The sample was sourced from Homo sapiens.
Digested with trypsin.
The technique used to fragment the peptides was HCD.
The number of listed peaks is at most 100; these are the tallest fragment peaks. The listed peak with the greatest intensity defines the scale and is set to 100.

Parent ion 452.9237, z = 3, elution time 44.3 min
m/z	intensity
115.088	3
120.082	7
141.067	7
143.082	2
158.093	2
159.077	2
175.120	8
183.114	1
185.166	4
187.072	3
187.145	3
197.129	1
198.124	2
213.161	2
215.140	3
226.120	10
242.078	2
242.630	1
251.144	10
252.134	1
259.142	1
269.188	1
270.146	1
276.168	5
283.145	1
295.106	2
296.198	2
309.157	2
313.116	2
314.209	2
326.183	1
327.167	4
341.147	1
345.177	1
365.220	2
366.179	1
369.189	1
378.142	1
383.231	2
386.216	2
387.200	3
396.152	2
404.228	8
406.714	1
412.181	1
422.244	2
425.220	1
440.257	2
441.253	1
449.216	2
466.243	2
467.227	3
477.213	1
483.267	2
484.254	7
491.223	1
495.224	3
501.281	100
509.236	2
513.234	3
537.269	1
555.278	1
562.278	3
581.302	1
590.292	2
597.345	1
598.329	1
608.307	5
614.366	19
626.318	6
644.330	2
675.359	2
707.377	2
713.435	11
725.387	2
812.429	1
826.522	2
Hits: {"ADGSVTLVLPQTR": "confident"}
Mods: none; Calculated monoisotopic mass: 1355.7409 Da; Mass error: +6.2 ppm; Cleavages seen: 8 of 12; Source protein: Metallo-beta-lactamase domain-containing protein 1 (MBLAC1, A4D2B0); Residues: 40-52; Organism: Homo sapiens; Residues the ladder does not order: A1-D2, G3-T6
Peaks accounted for: 501.28 = y4 | 614.37 = y5 | 713.44 = y6 | 226.12 = PQ internal | 251.14 = y4 2+ | 175.12 = y1 | 404.23 = y3 | 484.25 = y4-NH3 | 626.32 = b7-H2O | 276.17 = y2 | 327.17 = PQT internal | 185.17 = LV-CO internal | 387.20 = y3-NH3 | 187.15 = TL-CO internal | 513.23 = b6-H2O | 187.07 = b2 | 215.14 = TL internal | 644.33 = b7 | 296.20 = VTL-H2O internal | 159.08 = a2 | 483.27 = y4-H2O | 198.12 = PQ-CO internal | 309.16 = PQT-H2O internal | 313.12 = b4-H2O | 826.52 = y7 | 213.16 = LV internal | 725.39 = b8-H2O | 314.21 = VTL internal | 386.22 = y3-H2O | 158.09 = y1-NH3 | 259.14 = y2-NH3 | 345.18 = GSVT internal | 242.63 = y4-NH3 2+ | 597.35 = y5-NH3 | 412.18 = b5-H2O | 197.13 = TL-H2O internal